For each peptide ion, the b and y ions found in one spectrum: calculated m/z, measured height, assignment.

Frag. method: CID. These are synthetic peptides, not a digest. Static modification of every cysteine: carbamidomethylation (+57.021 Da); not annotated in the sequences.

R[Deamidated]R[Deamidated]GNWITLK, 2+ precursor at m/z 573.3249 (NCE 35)
237.668 2 y4++
260.197 10 y2+
315.178 7 b2+
361.245 51 y3+
443.730 1 b7++
474.329 22 y4+
486.242 17 b4+
494.782 25 y8++
660.408 16 y5+
672.321 1 b5+
774.451 7 y6+
785.405 3 b6+
831.472 100 y7+
886.453 1 b7+
988.557 8 y8+
999.537 3 b8+

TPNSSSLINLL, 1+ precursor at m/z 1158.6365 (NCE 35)
400.183 1 b4+
472.313 1 y4+
487.215 3 b5+
574.247 2 b6+
585.397 4 y5+
672.429 2 y6+
687.331 13 b7+
759.461 1 y7+
800.415 42 b8+
846.493 2 y8+
914.458 25 b9+
960.536 7 y9+
1027.542 100 b10+
1057.589 3 y10+

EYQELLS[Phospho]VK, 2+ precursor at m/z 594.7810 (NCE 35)
246.181 5 y2+
263.635 1 y4++
293.113 3 b2+
413.180 100 y3+
421.172 2 b3+
448.728 9 y7++
526.264 31 y4+
530.260 10 y8++
550.214 22 b4+
639.348 23 y5+
663.298 4 b5+
768.390 18 y6+
776.383 13 b6+
896.449 4 y7+
1042.449 2 b8+

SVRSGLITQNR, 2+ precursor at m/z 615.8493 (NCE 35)
175.119 3 y1+
187.108 3 b2+
289.162 3 y2+
300.677 2 b6++
343.209 27 b3+
407.743 2 b8++
417.220 9 y3+
430.241 6 b4+
471.772 2 b9++
487.262 6 b5+
518.268 38 y4+
522.799 15 y9++
528.793 3 b10++
572.333 21 y10++
600.346 52 b6+
631.352 30 y5+
713.430 61 b7+
744.436 13 y6+
801.458 39 y7+
814.478 22 b8+
888.490 100 y8+
942.537 22 b9+
1056.580 31 b10+

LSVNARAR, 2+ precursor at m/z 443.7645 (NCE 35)
175.119 37 y1+
201.123 26 b2+
237.151 10 y4++
246.156 23 y2+
294.172 16 y5++
300.192 3 b3+
321.190 2 b6++
343.706 76 y6++
356.709 6 b7++
387.222 100 y7++
402.257 14 y3+
414.235 24 b4+
473.294 19 y4+
485.272 4 b5+
587.337 40 y5+
641.373 28 b6+
686.406 18 y6+
712.410 45 b7+
773.438 8 y7+

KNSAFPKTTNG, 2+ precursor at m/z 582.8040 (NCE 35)
243.145 20 b2+
382.701 8 y7++
392.178 12 y4+
401.214 12 b4+
437.743 8 b8++
488.267 32 b9++
520.273 8 y5+
545.288 84 b10++
548.283 100 b5+
617.325 100 y6+
645.336 8 b6+
764.394 36 y7+
773.430 56 b7+
835.431 16 y8+
874.478 12 b8+
922.463 28 y9+
975.526 20 b9+
1036.506 36 y10+

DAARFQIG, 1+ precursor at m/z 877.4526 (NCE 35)
414.210 6 b4+
561.278 3 b5+
620.352 2 y5+
689.337 6 b6+
691.389 3 y6+
762.426 100 y7+
802.421 9 b7+

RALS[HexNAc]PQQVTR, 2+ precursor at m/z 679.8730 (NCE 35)
228.146 5 b2+
276.167 8 y2+
341.230 11 b3+
364.701 6 b5++
375.235 7 y3+
428.730 20 b6++
503.294 9 y4+
542.293 2 b8++
566.304 1 y8++
631.341 27 b4+
728.405 47 y6+
856.452 12 b6+
984.511 16 b7+
1018.516 15 y7+
1083.579 21 b8+
1131.600 19 y8+
1184.627 66 b9+
1202.638 100 y9+

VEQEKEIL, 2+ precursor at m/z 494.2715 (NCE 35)
229.118 29 b2+
245.186 7 y2+
357.177 7 b3+
372.182 7 b6++
374.229 2 y3+
380.216 15 y6++
428.724 48 b7++
444.737 6 y7++
486.219 26 b4+
502.324 5 y4+
614.314 5 b5+
631.366 16 y5+
743.357 48 b6+
759.425 60 y6+
856.441 100 b7+
888.467 4 y7+

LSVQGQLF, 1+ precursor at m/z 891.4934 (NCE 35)
279.170 3 y2+
407.229 3 y3+
428.250 11 b4+
464.250 5 y4+
485.272 4 b5+
592.309 37 y5+
613.330 40 b6+
691.377 52 y6+
726.414 100 b7+
778.409 3 y7+

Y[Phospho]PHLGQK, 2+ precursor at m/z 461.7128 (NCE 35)
147.113 2 y1+
223.142 2 y4++
291.672 100 y5++
332.193 9 y3+
340.198 6 y6++
341.090 10 b2+
445.277 10 y4+
478.149 4 b3+
582.336 14 y5+
591.233 4 b4+
648.254 2 b5+
679.389 2 y6+
776.313 7 b6+

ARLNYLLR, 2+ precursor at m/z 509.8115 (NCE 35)
175.119 55 y1+
228.146 18 b2+
288.203 13 y2+
309.672 1 b5++
341.230 3 b3+
366.214 6 b6++
396.242 3 y6++
401.287 22 y3+
422.756 2 b7++
455.272 11 b4+
474.293 10 y7++
564.350 27 y4+
618.336 32 b5+
678.393 47 y5+
731.420 75 b6+
791.477 96 y6+
844.504 100 b7+

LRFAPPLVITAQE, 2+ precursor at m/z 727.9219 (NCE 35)
270.192 4 b2+
276.119 16 y2+
347.156 10 y3+
398.247 3 b7++
417.261 4 b3+
448.204 36 y4+
488.298 56 b4+
504.324 16 b9++
554.847 33 b10++
561.288 47 y5+
585.351 7 b5+
590.366 20 b11++
654.395 83 b12++
660.356 16 y6+
671.380 11 y12++
682.404 9 b6+
773.440 3 y7+
795.488 23 b7+
870.493 7 y8+
894.556 100 b8+
967.546 57 y9+
1007.640 99 b9+
1038.583 4 y10+
1108.688 26 b10+
1179.725 51 b11+
1185.651 6 y11+
1307.783 3 b12+

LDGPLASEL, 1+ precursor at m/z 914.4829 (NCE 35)
383.193 5 b4+
419.214 2 y4+
496.277 12 b5+
532.298 1 y5+
567.314 59 b6+
629.350 19 y6+
654.346 18 b7+
686.372 55 y7+
783.388 100 b8+
801.399 7 y8+